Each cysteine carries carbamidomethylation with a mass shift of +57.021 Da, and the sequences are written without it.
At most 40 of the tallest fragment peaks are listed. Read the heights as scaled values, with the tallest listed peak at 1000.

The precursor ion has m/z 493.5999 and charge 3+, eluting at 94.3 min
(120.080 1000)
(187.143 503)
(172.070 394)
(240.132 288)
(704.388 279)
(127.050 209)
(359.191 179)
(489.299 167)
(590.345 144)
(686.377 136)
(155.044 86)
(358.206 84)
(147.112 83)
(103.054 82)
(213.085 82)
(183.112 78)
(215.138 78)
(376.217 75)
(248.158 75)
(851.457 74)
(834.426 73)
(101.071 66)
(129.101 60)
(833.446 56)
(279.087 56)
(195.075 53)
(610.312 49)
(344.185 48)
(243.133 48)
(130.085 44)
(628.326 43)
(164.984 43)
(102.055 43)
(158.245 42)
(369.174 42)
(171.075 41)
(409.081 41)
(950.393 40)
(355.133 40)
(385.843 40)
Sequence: GNLETLFNTLQTK
Assignment confidence: firm, 99%
Monoisotopic mass: 1477.7777 Da; Error: +0.1 ppm; Cleavages seen: 8 of 12; Measured neutral mass: 1477.778 Da; Stretches of unproven order: G1-N2, L3-L6
Assigned peaks:
(120.080 1000) [imm(F)]
(187.143 503) [int. TL-CO]
(172.070 394) [b2]
(240.132 288) [unassigned]
(704.388 279) [y6]
(127.050 209) [unassigned]
(359.191 179) [y3-NH3]
(489.299 167) [y4]
(590.345 144) [y5]
(686.377 136) [y6-H2O]
(155.044 86) [b2-NH3]
(358.206 84) [y3-H2O]
(147.112 83) [y1]
(103.054 82) [unassigned]
(213.085 82) [unassigned]
(183.112 78) [unassigned]
(215.138 78) [int. TL]
(376.217 75) [y3]
(248.158 75) [y2]
(851.457 74) [y7]
(834.426 73) [y7-NH3]
(101.071 66) [imm(Q)]
(129.101 60) [y1-H2O]
(833.446 56) [y7-H2O]
(279.087 56) [unassigned]
(195.075 53) [unassigned]
(610.312 49) [b6-H2O]
(344.185 48) [y6-NH3 2+]
(243.133 48) [int. LE]
(130.085 44) [y1-NH3]
(628.326 43) [b6]
(164.984 43) [unassigned]
(102.055 43) [imm(E)]
(158.245 42) [unassigned]
(369.174 42) [unassigned]
(171.075 41) [unassigned]
(409.081 41) [unassigned]
(950.393 40) [unassigned]
(355.133 40) [unassigned]
(385.843 40) [unassigned]

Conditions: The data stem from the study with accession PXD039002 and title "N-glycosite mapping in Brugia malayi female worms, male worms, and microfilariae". Source organism: Brugia malayi. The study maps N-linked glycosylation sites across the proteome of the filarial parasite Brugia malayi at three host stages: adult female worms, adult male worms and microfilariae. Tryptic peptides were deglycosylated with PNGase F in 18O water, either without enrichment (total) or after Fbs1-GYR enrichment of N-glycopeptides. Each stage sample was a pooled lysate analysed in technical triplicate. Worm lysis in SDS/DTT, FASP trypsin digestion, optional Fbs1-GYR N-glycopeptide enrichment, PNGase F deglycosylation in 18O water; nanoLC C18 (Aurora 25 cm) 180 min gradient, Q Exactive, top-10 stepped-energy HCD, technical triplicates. Experimental condition: material: whole worms; time: adult female; treatment: PNGase F deglycosylation in 18O water; extract: total tryptic peptides (no enrichment). The enzyme used for digestion was trypsin. Fragmentation was carried out by HCD, with Q Exactive as the instrument.